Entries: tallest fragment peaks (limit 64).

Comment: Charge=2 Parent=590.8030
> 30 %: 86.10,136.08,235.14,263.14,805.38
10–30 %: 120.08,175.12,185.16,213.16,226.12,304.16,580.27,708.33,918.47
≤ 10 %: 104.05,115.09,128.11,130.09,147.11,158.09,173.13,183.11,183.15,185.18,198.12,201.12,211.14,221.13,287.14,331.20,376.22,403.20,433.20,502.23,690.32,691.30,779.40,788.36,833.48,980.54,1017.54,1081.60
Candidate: YVLPQFEER 0.99
Elemental formula: C55H81N13O16
Explained intensity: 94%
Cleavages seen: 8 of 8
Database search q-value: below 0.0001
Neutral mass: 1179.591 Da
Order taken from the database: none
Interpreted peaks: 86.10 [immonium L/I], 120.08 [immonium F], 136.08 [immonium Y], 158.09 [y1-NH3], 175.12 [y1], 183.15 [internal-LP-CO], 185.16 [internal-VL-CO], 198.12 [internal-PQ-CO], 211.14 [internal-LP], 213.16 [internal-VL], 226.12 [internal-PQ], 235.14 [a2], 263.14 [b2], 287.14 [y2-NH3], 304.16 [y2], 376.22 [b3], 403.20 [y6^2+], 433.20 [y3], 502.23 [internal-PQFE], 580.27 [y4], 690.32 [y5-H2O], 691.30 [y5-NH3], 708.33 [y5], 788.36 [y6-NH3], 805.38 [y6], 918.47 [y7], 1017.54 [y8]

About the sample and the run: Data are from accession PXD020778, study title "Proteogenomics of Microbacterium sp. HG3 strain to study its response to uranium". Taxonomy: Microbacterium sp. Conditions of this sample: strain: HG3. Cleavage enzyme: trypsin. For these measurements the instrument was Q Exactive HF.